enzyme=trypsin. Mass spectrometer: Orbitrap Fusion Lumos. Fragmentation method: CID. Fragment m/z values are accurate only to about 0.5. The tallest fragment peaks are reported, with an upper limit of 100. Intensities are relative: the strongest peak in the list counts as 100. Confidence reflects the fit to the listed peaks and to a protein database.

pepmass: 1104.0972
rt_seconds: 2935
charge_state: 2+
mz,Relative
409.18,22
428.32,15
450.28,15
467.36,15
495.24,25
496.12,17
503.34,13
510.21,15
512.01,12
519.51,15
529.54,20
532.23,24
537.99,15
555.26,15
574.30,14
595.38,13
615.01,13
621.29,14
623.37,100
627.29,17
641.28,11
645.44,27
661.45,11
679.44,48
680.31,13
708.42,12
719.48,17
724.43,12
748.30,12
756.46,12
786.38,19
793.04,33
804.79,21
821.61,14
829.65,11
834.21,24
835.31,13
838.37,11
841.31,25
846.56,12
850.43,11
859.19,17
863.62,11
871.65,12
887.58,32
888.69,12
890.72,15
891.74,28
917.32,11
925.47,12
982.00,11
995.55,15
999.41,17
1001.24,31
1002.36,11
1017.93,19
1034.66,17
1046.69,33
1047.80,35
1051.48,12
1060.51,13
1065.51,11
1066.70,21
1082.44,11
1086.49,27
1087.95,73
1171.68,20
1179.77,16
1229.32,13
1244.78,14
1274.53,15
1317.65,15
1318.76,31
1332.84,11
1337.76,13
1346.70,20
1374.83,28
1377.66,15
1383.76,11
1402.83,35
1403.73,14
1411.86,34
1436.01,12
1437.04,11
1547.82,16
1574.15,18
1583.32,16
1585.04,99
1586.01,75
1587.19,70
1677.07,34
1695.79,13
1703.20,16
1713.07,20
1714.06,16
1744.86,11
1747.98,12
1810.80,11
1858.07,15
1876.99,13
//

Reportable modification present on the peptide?
The answer is no.

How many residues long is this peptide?
Peptide length = 22 residues.

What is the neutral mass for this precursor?
2206.180 Da, from (m/z − 1.00728) × 2.

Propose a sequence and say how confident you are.
ILMHQPLGGVGGTATEISINAK (99%)

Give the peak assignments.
{"428.32": "y(4)-NH3", "467.36": "a(4)", "495.24": "b(4)", "532.23": "y(5)", "595.38": "a(5)", "623.37": "b(5)", "645.44": "y(6)", "756.46": "y(7)-H2O", "793.04": "y(17)²⁺", "890.72": "b(8)", "1046.69": "b(10)", "1047.80": "y(10) or y(21)²⁺", "1244.78": "b(13)-NH3", "1317.65": "y(14)", "1332.84": "b(14)", "1374.83": "y(15)", "1585.04": "y(17)", "1586.01": "y(17) 13C", "1713.07": "y(18)", "1714.06": "y(18) 13C", "1858.07": "b(19)-H2O"}

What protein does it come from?
ATP-dependent Clp protease proteolytic subunit (clpP, U1FGU9), residues 118 to 139.

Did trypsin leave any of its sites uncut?
It has none.